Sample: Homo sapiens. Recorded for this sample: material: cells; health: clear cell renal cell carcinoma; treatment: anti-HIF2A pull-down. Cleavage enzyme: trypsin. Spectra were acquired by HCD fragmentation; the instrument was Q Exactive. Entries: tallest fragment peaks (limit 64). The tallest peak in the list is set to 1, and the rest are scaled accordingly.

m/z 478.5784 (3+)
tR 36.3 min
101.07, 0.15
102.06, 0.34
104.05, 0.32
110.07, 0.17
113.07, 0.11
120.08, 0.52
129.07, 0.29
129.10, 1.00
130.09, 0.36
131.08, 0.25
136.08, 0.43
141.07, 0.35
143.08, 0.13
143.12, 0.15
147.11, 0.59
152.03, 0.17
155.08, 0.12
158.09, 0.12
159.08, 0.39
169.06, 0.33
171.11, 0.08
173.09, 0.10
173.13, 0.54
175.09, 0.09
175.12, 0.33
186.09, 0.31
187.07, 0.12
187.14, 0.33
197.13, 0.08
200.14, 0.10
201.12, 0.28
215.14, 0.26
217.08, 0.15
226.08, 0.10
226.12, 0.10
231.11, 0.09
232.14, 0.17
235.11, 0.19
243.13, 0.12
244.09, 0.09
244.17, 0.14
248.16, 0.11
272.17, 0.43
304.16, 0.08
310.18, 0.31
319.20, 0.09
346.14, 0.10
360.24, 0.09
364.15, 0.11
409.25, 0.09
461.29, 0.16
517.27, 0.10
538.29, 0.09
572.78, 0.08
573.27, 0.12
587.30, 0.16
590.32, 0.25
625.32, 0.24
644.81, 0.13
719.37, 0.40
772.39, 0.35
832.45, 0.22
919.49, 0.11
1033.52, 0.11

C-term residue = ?
R (arginine).

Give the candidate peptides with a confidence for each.
ASLENSLEETKGR [0.99]

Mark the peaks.
- y6, 719.37
- b2, 159.08
- b2-H2O, 141.07
- immonium E, 102.06
- y1, 175.12
- a2, 131.08
- y5, 590.32
- y7, 832.45
- y2, 232.14
- y4, 461.29
- a3, 244.17
- y10-NH3++, 573.27
- y1-NH3, 158.09
- y9, 1033.52
- y8, 919.49
- y9++, 517.27
- y3, 360.24
- y10-H2O++, 572.78

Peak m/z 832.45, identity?
The m/z 832.45 peak is y7, meaning the last 7 residues (LEETKGR), charge 1+.